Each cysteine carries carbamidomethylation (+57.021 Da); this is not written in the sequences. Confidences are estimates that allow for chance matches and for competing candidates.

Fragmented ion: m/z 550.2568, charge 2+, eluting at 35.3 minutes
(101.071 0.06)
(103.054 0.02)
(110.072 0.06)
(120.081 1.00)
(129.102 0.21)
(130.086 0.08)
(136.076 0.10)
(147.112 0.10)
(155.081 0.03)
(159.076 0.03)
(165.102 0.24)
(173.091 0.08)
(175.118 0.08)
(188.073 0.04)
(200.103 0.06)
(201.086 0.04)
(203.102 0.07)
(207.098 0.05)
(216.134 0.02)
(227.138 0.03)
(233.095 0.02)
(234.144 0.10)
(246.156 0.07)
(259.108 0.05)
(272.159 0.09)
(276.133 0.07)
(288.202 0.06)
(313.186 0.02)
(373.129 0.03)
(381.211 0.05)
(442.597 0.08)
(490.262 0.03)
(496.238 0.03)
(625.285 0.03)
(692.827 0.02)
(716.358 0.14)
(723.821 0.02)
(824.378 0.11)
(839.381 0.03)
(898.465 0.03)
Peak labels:
- y1, 147.11
- y2, 234.14
- y3, 381.21
- y4, 496.24
- y5, 625.29
- y7, 824.38
- b2, 276.13
- y1-H2O, 129.10
- y1-NH3, 130.09
- y2-H2O, 216.13
- b2-NH3, 259.11
- internal-QA, 200.10
- immonium Q, 101.07
- immonium F, 120.08
Assignment: FQAQEDFSK (prob. 0.99)
Calculated monoisotopic mass: 1098.4982 Da | Intensity explained: 57% | Backbone bonds with an ion: 6 of 8 | Measured neutral mass: 1098.499 Da

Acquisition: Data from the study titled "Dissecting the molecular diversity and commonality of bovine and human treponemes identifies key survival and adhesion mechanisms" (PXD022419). Conditions of this sample: material: cell pellet. The peptides come from proteins digested with trypsin. The peptides were measured on Q Exactive.